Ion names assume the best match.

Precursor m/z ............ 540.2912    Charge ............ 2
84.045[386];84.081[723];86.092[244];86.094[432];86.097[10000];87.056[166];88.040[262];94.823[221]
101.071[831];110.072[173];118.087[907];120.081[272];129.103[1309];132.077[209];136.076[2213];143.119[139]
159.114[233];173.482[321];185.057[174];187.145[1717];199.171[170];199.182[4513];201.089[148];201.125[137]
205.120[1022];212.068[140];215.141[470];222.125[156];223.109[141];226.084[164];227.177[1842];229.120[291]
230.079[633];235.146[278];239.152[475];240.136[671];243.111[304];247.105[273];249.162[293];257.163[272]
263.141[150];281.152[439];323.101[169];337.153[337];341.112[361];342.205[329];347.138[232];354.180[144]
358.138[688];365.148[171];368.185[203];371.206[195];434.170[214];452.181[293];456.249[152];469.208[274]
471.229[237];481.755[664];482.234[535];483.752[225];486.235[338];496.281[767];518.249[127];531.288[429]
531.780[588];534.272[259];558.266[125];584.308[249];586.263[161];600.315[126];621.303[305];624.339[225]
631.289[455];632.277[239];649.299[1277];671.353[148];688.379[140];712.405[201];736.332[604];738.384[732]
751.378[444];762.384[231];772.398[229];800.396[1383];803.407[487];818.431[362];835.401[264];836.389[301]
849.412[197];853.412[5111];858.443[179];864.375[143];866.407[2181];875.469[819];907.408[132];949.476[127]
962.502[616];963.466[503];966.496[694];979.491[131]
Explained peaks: 84.05 = imm(Q-NH3); 84.08 = imm(K-NH3); 86.10 = imm(L/I); 87.06 = imm(N); 88.04 = imm(D); 101.07 = imm(Q); 118.09 = y1; 136.08 = imm(Y); 199.18 = a2; 201.13 = ID-CO internal; 205.12 = y2; 227.18 = b2; 229.12 = ID internal; 230.08 = DN internal; 243.11 = NQ internal; 257.16 = QK internal; 342.21 = b3; 358.14 = DNQ internal; 368.19 = y3; 371.21 = NQK internal; 456.25 = b4; 481.76 = b8^2+; 483.75 = y8^2+; 486.24 = DNQK internal; 496.28 = y4; 531.29 = prec-H2O^2+; 531.78 = prec-NH3^2+; 534.27 = NQKY internal; 584.31 = b5; 624.34 = y5; 712.41 = b6; 738.38 = y6; 835.40 = y7-H2O; 836.39 = y7-NH3; 853.41 = y7; 858.44 = b7-NH3; 875.47 = b7; 949.48 = y8-NH3; 962.50 = b8; 966.50 = y8
Match: IIDNQKYSV
How sure: 99%
Calculated mass: 1078.5659 Da; Share of listed intensity explained: 63%; Organism: Homo sapiens; Neutral mass: 1078.568 Da; Residues whose order the peaks leave open: none
Likely interfering peptide: TLDNRAEYV (2+), giving 215.14 = b2; 281.15 = y2; 600.32 = b5; 671.35 = b6; 751.38 = y6; 800.40 = b7; 866.41 = y7; 963.47 = b8; 979.49 = y8

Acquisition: The biological source of the sample is Homo sapiens. Recorded for this sample: run type: fraction series; strain: SK-N-MC expressing HLA-A*02:01; material: cells; health: Ewing sarcoma; treatment: interferon gamma; dose: 100 IU/mL; time: 24 h; extract: HLA class I peptides (bb7.2 immunoprecipitation); fraction: 3. No enzymatic digestion preceded the measurement of these peptides. Instrument: Orbitrap Fusion; fragmentation: HCD.